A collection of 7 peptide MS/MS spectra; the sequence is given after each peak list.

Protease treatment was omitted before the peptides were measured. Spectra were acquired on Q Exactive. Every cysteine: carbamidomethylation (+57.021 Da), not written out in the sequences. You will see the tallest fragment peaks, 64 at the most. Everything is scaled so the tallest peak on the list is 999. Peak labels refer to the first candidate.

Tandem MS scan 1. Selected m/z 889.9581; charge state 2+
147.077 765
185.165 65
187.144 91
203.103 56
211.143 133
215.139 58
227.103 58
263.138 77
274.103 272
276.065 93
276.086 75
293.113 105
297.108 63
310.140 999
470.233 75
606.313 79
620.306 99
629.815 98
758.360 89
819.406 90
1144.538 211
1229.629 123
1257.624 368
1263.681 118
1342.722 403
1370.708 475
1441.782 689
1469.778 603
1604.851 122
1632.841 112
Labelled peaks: 147.08 -> y1 | 310.14 -> y2 | 1263.68 -> y11 | 274.10 -> b3 | 819.41 -> b7 | 1144.54 -> b11 | 1257.62 -> b12 | 1370.71 -> b13 | 1469.78 -> b14 | 1632.84 -> b15 | 293.11 -> y2-NH3 | 620.31 -> b12-H2O++ | 1229.63 -> a12 | 1441.78 -> a14 | 1604.85 -> a15 | 187.14 -> int TI-CO | 215.14 -> int TI | 263.14 -> int VY
Best candidate: GDTIEFRGPNGLLVYQ
Est. probability: 99%
Next best: -

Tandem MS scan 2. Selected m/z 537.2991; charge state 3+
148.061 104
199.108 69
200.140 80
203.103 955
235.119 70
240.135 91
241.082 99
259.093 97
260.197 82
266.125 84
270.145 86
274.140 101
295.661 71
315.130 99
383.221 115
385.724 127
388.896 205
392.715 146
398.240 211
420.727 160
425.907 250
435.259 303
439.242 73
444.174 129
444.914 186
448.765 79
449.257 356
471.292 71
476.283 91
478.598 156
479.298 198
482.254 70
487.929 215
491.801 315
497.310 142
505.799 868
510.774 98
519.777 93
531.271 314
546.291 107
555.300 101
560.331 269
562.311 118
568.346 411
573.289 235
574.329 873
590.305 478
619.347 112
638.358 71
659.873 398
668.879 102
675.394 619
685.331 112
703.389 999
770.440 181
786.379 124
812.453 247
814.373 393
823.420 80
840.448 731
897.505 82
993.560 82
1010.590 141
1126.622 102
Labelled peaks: 203.10 -> y2 | 274.14 -> y3 | 770.44 -> y8 | 385.72 -> y8++ | 590.31 -> b5 | 703.39 -> b6 | 840.45 -> b7 | 420.73 -> b7++ | 519.78 -> b9++ | 555.30 -> b10++ | 619.35 -> b11++ | 668.88 -> b12++ | 823.42 -> b7-NH3 | 510.77 -> b9-H2O++ | 546.29 -> b10-H2O++ | 659.87 -> b12-H2O++ | 562.31 -> a5 | 675.39 -> a6 | 812.45 -> a7 | 270.15 -> int PTA | 398.24 -> int PTAK | 497.31 -> int PTAKV | 568.35 -> int PTAKVA
Best candidate: RGNVYIHPTAKVAPS
Est. probability: 99%
Next best: -

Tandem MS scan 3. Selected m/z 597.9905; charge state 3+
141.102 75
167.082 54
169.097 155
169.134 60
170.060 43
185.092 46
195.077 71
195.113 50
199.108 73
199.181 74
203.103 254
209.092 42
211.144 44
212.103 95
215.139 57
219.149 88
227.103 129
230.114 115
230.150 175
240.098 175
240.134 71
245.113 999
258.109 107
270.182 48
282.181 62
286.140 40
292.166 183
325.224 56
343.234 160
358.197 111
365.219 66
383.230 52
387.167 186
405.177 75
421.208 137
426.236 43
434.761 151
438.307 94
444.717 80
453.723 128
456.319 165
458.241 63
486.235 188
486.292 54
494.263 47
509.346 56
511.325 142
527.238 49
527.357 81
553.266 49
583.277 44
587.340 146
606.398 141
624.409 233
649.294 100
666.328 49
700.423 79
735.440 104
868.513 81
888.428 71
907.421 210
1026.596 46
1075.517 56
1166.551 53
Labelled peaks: 245.11 -> y2 | 358.20 -> y3 | 486.29 -> y4 | 587.34 -> y5 | 700.42 -> y6 | 868.51 -> y8 | 434.76 -> y8++ | 258.11 -> b2 | 405.18 -> b3 | 227.10 -> y2-H2O | 240.10 -> b2-H2O | 387.17 -> b3-H2O | 486.24 -> b4-H2O | 649.29 -> b5-H2O | 907.42 -> b7-NH3 | 453.72 -> b7-H2O++ | 1075.52 -> b9-NH3 | 230.11 -> a2 | 141.10 -> int PA-CO | 169.10 -> int PA | 211.14 -> int LP | 215.14 -> int IT | 230.15 -> int TK | 282.18 -> int PAI | 292.17 -> int YK | 325.22 -> int ITK-H2O | 343.23 -> int ITK | 383.23 -> int PAIT | 421.21 -> int YKE | 426.24 -> int KEPA | 456.32 -> int ITKL | 511.33 -> int PAITK | 624.41 -> int PAITKL
Best candidate: QEFVYKEPAITKLPE
Est. probability: 99%
Next best: -

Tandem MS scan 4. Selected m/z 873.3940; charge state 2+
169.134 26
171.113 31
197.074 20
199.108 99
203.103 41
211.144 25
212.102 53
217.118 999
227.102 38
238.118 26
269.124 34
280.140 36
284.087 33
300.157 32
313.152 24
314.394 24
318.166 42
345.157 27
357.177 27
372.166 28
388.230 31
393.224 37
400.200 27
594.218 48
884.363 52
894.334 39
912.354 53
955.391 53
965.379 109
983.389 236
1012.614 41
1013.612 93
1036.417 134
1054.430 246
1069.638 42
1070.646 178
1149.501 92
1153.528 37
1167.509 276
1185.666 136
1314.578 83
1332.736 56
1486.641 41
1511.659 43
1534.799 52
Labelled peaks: 217.12 -> y2 | 318.17 -> y3 | 912.35 -> b7 | 983.39 -> b8 | 1054.43 -> b9 | 1167.51 -> b10 | 1314.58 -> b11 | 199.11 -> y2-H2O | 300.16 -> y3-H2O | 357.18 -> y4-H2O | 284.09 -> b3-H2O | 594.22 -> b5-H2O | 894.33 -> b7-H2O | 965.38 -> b8-H2O | 1036.42 -> b9-H2O | 1149.50 -> b10-H2O | 1511.66 -> b14-H2O | 955.39 -> a8 | 280.14 -> int HAA | 313.15 -> int GGTP | 372.17 -> int YHA | 393.22 -> int HAAI
Best candidate: EGDFYYHAAIFGGTPT
Est. probability: 90%
Next best: -

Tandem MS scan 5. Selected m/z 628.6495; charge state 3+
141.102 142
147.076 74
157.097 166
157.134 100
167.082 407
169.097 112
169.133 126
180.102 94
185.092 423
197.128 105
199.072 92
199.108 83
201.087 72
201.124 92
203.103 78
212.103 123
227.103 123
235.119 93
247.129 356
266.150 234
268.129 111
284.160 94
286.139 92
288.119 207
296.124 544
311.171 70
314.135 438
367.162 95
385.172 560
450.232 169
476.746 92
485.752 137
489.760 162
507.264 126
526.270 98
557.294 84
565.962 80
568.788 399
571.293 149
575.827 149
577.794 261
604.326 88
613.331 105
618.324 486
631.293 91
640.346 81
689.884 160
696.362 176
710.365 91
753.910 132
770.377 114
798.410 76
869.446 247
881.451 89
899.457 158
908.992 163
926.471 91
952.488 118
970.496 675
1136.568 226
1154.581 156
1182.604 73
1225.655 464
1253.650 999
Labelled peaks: 247.13 -> y2 | 631.29 -> y6 | 169.10 -> b2 | 770.38 -> b7 | 869.45 -> b8 | 970.50 -> b9 | 485.75 -> b9++ | 1154.58 -> b11 | 577.79 -> b11++ | 1253.65 -> b12 | 952.49 -> b9-H2O | 476.75 -> b9-H2O++ | 1136.57 -> b11-H2O | 568.79 -> b11-H2O++ | 618.32 -> b12-H2O++ | 710.37 -> b14-H2O++ | 141.10 -> a2 | 1225.66 -> a12 | 266.15 -> int PSV-H2O | 268.13 -> int TPS-H2O | 284.16 -> int PSV | 286.14 -> int TPS | 288.12 -> int SEA | 296.12 -> int PSE-H2O | 314.14 -> int PSE | 385.17 -> int PSEA
Best candidate: APETRSQVTPSVPSEALD
Est. probability: 90%
Next best: -

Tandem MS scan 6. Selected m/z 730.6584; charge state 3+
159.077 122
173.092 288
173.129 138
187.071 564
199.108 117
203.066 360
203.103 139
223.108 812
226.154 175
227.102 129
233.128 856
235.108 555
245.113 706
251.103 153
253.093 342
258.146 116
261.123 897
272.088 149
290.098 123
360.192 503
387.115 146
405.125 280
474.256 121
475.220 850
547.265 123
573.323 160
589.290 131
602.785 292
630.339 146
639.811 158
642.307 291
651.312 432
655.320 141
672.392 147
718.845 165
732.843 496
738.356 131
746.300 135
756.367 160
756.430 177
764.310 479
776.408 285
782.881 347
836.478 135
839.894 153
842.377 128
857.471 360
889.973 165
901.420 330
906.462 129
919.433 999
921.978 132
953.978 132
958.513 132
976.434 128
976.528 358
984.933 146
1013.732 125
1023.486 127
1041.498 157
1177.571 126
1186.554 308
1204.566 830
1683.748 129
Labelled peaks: 223.11 -> y2 | 187.07 -> b2 | 1041.50 -> b9 | 1204.57 -> b10 | 602.79 -> b10++ | 651.31 -> b11++ | 732.84 -> b12++ | 839.89 -> b14++ | 630.34 -> b6-H2O | 1023.49 -> b9-H2O | 1186.55 -> b10-H2O | 642.31 -> b11-H2O++ | 159.08 -> a2 | 258.15 -> a3 | 272.09 -> int DSS-H2O | 290.10 -> int DSS | 360.19 -> int PYV | 405.13 -> int DSSD | 475.22 -> int PYVD | 655.32 -> int PKHEY | 756.37 -> int PKHEYT
Best candidate: GEVPKHEYTYPYVDSSDFG
Est. probability: 90%
Next best: -

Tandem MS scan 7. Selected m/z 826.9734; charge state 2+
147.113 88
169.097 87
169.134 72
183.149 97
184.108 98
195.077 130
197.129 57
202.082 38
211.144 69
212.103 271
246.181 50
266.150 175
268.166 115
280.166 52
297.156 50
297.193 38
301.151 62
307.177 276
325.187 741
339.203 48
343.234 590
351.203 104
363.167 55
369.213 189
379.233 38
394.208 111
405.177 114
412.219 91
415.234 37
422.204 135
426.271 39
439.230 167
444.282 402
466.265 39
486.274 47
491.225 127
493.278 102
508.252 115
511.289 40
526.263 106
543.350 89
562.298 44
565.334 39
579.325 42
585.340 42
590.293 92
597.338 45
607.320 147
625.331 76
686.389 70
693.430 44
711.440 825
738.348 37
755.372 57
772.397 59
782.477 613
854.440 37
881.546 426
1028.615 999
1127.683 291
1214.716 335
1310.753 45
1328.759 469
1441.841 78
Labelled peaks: 147.11 -> y1 | 246.18 -> y2 | 343.23 -> y3 | 444.28 -> y4 | 543.35 -> y5 | 711.44 -> y7 | 782.48 -> y8 | 881.55 -> y9 | 1028.62 -> y10 | 1127.68 -> y11 | 1214.72 -> y12 | 1328.76 -> y13 | 1441.84 -> y14 | 212.10 -> b2 | 325.19 -> b3 | 439.23 -> b4 | 526.26 -> b5 | 625.33 -> b6 | 772.40 -> b7 | 426.27 -> y4-H2O | 693.43 -> y7-H2O | 1310.75 -> y13-H2O | 195.08 -> b2-NH3 | 307.18 -> b3-H2O | 422.20 -> b4-NH3 | 508.25 -> b5-H2O | 607.32 -> b6-H2O | 755.37 -> b7-NH3 | 854.44 -> b8-NH3 | 184.11 -> a2 | 297.19 -> a3 | 597.34 -> a6 | 169.10 -> int AP | 169.13 -> int PV-CO | 183.15 -> int PL-CO | 197.13 -> int PV | 202.08 -> int NS | 211.14 -> int PL | 268.17 -> int VAP | 301.15 -> int NSV | 339.20 -> int VAPA | 369.21 -> int PAVT | 412.22 -> int PLNS | 415.23 -> int FVAP | 466.27 -> int PAVTP | 511.29 -> int PLNSV | 565.33 -> int PAVTPV
Best candidate: NPLNSVFVAPAVTPVK
Est. probability: 99%
Next best: -